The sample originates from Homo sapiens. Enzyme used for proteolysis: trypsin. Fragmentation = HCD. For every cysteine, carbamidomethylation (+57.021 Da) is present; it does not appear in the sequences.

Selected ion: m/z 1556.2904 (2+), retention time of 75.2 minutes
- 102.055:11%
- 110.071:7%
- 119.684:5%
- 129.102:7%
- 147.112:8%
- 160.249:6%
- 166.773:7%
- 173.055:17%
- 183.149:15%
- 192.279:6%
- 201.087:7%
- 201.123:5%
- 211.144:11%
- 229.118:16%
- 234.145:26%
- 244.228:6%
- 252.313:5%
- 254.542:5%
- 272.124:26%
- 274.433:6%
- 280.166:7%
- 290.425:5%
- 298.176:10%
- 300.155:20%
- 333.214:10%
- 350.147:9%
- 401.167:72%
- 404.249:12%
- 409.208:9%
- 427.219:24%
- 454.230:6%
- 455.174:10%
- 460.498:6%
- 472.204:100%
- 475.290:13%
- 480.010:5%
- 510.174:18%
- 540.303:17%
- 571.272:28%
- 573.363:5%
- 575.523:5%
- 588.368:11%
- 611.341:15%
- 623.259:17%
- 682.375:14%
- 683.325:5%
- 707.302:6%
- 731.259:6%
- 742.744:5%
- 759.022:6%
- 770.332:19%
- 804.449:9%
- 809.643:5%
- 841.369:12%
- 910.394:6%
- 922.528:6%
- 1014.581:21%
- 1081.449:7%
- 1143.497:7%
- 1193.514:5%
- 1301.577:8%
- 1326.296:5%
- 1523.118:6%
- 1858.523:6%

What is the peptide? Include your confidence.
(carb)-EVEAVIPDHCIFASNTSALPISEIAAVSK
Reliability: confident, 99%

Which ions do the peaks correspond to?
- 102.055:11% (immonium E)
- 110.071:7% (immonium H)
- 119.684:5% (?)
- 129.102:7% (y1-18)
- 147.112:8% (y1)
- 160.249:6% (?)
- 166.773:7% (?)
- 173.055:17% (b1)
- 183.149:15% (IP-28 internal)
- 192.279:6% (?)
- 201.087:7% (EA internal)
- 201.123:5% (IS internal)
- 211.144:11% (IP internal)
- 229.118:16% (VE internal)
- 234.145:26% (y2)
- 244.228:6% (?)
- 252.313:5% (?)
- 254.542:5% (?)
- 272.124:26% (b2)
- 274.433:6% (?)
- 280.166:7% (PIS-18 internal)
- 290.425:5% (?)
- 298.176:10% (PIS internal)
- 300.155:20% (VEA internal)
- 333.214:10% (y3)
- 350.147:9% (PDH internal)
- 401.167:72% (b3)
- 404.249:12% (y4)
- 409.208:9% (?)
- 427.219:24% (PISE internal)
- 454.230:6% (?)
- 455.174:10% (?)
- 460.498:6% (?)
- 472.204:100% (b4)
- 475.290:13% (y5)
- 480.010:5% (?)
- 510.174:18% (PDHC internal)
- 540.303:17% (PISEI internal)
- 571.272:28% (b5)
- 573.363:5% (?)
- 575.523:5% (?)
- 588.368:11% (y6)
- 611.341:15% (PISEIA internal)
- 623.259:17% (PDHCI internal)
- 682.375:14% (?)
- 683.325:5% (?)
- 707.302:6% (?)
- 731.259:6% (?)
- 742.744:5% (?)
- 759.022:6% (?)
- 770.332:19% (PDHCIF internal)
- 804.449:9% (y8)
- 809.643:5% (?)
- 841.369:12% (?)
- 910.394:6% (?)
- 922.528:6% (?)
- 1014.581:21% (y10)
- 1081.449:7% (?)
- 1143.497:7% (?)
- 1193.514:5% (b10)
- 1301.577:8% (?)
- 1326.296:5% (?)
- 1523.118:6% (?)
- 1858.523:6% (?)

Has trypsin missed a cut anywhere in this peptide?
Missed sites: 0.

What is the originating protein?
Trifunctional enzyme subunit alpha, mitochondrial (HADHA, P40939), residues 461 to 489.

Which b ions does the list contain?
b1, b2, b3, b4, b5 and b10.

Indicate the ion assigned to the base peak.
The ion b4 gives the peak at m/z 472.204; it corresponds to the first 4 residues (EVEA), charge 1+.